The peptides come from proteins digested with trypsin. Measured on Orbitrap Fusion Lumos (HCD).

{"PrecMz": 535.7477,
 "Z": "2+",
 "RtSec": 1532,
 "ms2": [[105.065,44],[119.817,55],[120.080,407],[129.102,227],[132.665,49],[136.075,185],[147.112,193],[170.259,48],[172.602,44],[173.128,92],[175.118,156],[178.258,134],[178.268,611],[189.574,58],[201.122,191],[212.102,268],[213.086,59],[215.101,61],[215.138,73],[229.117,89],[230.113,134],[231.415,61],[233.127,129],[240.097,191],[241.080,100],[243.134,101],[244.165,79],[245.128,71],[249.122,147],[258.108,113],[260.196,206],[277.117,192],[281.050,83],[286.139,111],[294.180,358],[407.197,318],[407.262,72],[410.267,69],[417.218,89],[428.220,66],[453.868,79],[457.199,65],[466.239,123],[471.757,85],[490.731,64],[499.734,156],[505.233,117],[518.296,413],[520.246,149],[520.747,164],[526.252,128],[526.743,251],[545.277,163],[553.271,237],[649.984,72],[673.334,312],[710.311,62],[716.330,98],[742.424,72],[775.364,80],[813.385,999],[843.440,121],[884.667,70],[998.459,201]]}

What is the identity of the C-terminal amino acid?
Arginine, symbol R.

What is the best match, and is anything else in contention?
QEPYSAGYR
Match probability: 99%

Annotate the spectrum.
136.08  immonium Y
175.12  y1
230.11  a2
240.10  b2-18
241.08  b2-17
258.11  b2
407.20  y7^2
466.24  y4
526.74  precursor-18^2
553.27  y5
716.33  y6
813.39  y7

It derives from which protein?
Arf-GAP domain-containing protein (A0A8I5NL31, Papio anubis), residues 124 to 132 (other genes whose proteins hold it: 4).